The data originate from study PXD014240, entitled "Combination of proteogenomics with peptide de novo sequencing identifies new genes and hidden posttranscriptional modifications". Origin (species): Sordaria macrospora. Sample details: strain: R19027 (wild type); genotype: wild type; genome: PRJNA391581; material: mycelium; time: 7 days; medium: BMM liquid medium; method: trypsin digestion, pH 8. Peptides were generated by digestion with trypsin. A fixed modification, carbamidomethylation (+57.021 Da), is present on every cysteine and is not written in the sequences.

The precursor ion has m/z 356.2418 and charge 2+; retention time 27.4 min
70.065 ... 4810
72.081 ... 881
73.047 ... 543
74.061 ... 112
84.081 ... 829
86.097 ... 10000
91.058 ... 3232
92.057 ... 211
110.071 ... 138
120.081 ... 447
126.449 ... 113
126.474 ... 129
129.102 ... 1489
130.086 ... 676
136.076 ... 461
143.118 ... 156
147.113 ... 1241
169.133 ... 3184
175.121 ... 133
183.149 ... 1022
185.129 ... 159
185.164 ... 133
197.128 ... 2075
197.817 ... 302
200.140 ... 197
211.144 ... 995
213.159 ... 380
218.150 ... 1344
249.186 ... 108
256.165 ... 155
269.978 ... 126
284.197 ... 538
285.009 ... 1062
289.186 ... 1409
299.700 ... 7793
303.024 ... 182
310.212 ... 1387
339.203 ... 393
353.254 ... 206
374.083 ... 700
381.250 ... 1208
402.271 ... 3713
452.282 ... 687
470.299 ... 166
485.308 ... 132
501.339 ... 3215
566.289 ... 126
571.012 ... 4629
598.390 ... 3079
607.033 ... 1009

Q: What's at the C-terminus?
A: Lysine, written K.

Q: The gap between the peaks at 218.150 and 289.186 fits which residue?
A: Between the peaks lies a gap of 71.036, matching alanine (A), for which the residue mass is 71.037.

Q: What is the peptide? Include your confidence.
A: LPVLAAK
Chance of being right: 0.99

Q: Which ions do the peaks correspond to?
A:
mz,ion
86.097,imm L/I
299.700,y6++
70.065,imm P
402.271,y4+
501.339,y5+
169.133,internal PV-CO
598.390,y6+
197.128,internal PV
129.102,y1-H2O+
289.186,y3+
310.212,b3+
218.150,y2+
147.113,y1+
381.250,internal PVLA
183.149,a2+
211.144,b2+
72.081,imm V
84.081,imm K-NH3
130.086,y1-NH3+
284.197,internal VLA
213.159,internal VL
200.140,y2-H2O+
185.129,internal LA
256.165,internal LAA
185.164,internal VL-CO